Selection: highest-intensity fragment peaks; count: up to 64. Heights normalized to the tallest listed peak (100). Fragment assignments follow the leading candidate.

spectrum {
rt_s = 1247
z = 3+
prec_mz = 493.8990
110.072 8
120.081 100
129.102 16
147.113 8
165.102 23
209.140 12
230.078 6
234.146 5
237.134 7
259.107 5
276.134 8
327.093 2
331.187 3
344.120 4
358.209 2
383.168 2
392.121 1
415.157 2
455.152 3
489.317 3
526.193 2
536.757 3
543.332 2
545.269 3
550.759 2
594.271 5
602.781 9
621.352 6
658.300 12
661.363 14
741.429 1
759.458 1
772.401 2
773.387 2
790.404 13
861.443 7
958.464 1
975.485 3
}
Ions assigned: [(147.113, "y1 +K"), (234.146, "y2 +S"), (489.317, "y4 +RV"), (661.363, "y6 +GD"), (331.187, "y6^2"), (790.404, "y7 +E"), (861.443, "y8 +A"), (975.485, "y9 +N"), (545.269, "y10^2 +N"), (602.781, "y11^2 +D"), (276.134, "b2 +FQ"), (129.102, "y1-18"), (772.401, "y7-18"), (958.464, "y9-17"), (536.757, "y10-17^2"), (594.271, "y11-17^2"), (259.107, "b2-17"), (230.078, "DN internal"), (344.120, "DNN internal"), (415.157, "DNNA internal"), (120.081, "imm F")]
Proposed peptide: FQDNNAEGDRVSK
Match confidence: 99%
Elemental formula: C60H94N20O24; Monoisotopic mass: 1478.6750 Da; Cleavages seen: 9 of 12; Stretches of unproven order: F1-Q2, G8-D9, R10-V11

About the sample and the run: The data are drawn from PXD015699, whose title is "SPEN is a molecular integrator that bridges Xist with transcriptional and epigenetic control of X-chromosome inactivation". The analysed material came from Mus musculus. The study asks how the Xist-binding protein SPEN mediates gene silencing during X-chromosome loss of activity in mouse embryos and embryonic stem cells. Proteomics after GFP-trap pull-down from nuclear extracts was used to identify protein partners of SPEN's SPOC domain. Conditions of this sample: material: nuclear extract; extract: GFP-trap immunoprecipitate. Digest: trypsin. Instrument = Q Exactive HF-X; fragmentation = HCD.